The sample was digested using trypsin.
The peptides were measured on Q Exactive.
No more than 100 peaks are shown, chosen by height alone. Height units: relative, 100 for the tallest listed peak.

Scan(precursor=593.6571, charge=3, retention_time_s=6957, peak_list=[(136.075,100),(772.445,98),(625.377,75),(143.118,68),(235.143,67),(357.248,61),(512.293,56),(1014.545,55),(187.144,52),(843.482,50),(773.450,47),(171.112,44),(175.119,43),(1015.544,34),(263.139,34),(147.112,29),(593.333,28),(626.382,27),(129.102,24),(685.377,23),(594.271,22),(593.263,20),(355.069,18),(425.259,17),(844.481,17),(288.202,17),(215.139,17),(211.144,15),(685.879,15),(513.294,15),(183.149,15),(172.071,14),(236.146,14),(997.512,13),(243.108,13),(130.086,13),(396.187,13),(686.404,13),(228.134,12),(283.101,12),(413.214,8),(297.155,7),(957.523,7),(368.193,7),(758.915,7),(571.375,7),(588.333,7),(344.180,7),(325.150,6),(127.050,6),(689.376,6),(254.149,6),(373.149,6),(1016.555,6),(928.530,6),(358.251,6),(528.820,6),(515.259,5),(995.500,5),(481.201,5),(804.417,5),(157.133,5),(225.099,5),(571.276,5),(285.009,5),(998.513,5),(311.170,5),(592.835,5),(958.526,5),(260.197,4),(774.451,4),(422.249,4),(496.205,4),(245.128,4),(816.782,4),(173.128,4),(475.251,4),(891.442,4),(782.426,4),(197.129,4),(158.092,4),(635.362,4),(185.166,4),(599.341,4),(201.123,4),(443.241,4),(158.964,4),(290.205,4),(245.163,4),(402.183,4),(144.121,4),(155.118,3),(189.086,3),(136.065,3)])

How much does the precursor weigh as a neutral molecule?
1777.949 Da [(m/z − 1.00728) × 3].

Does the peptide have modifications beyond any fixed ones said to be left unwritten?
No, nothing to report.

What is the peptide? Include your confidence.
VYFPTDKEIDTIPIK (prob. 99%)

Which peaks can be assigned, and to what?
- 129.102: y1-H2O
- 130.086: y1-NH3
- 136.075: Imm-Y
- 147.112: y1
- 235.143: a2
- 236.146: a2 13C
- 245.128: b2-H2O
- 260.197: y2
- 263.139: b2
- 357.248: y3
- 358.251: y3 13C
- 528.820: y9^2+
- 571.375: y5
- 685.377: y12^2+
- 685.879: y12^2+ 13C
- 686.404: y6
- 758.915: y13^2+
- 928.530: y8

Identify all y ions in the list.
y1, y2, y3, y5, y6, y8, y9, y12 and y13.